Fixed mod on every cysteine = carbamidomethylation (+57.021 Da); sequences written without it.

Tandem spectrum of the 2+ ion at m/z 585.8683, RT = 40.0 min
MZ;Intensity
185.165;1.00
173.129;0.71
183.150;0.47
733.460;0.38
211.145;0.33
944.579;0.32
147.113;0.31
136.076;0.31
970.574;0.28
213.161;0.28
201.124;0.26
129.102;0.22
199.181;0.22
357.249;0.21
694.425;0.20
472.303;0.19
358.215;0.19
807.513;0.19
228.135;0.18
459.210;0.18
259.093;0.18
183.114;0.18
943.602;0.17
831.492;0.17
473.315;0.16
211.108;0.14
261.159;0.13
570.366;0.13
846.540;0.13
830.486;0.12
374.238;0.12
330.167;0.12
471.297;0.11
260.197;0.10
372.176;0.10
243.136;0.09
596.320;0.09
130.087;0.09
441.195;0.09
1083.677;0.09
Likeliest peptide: LNPLFIVINK, near certain
Elemental formula: C57H95N13O13
Calculated monoisotopic mass: 1169.7172 Da
Precursor mass error: +4.1 ppm
Cleavages seen: 7 of 9
Order not shown by the fragments: L1-N2, F5-I6
Peak assignments: 147.113 = y1+, 261.159 = y2+, 374.238 = y3+, 473.315 = y4+, 733.460 = y6+, 846.540 = y7+, 943.602 = y8+, 472.303 = y8++, 228.135 = b2+, 129.102 = y1-H2O+, 130.087 = y1-NH3+, 211.108 = b2-NH3+, 358.215 = int PLF, 471.297 = int PLFI, 570.366 = int PLFIV
Likely co-fragmented peptide: IVSIEEIYLHSLPIK (3+), giving 213.161 = b2+, 260.197 = y2+, 357.249 = y3+, 694.425 = y6+, 807.513 = y7+, 970.574 = y8+

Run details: Recorded for this sample: organism: Plasmodium falciparum; strain: NF54; extract: streptavidin pull-down of biotinylated proteins; method: nanoLC-MS/MS Orbitrap Exploris 480 DDA positive mode. Digestion was done with trypsin. Fragmentation mode: HCD.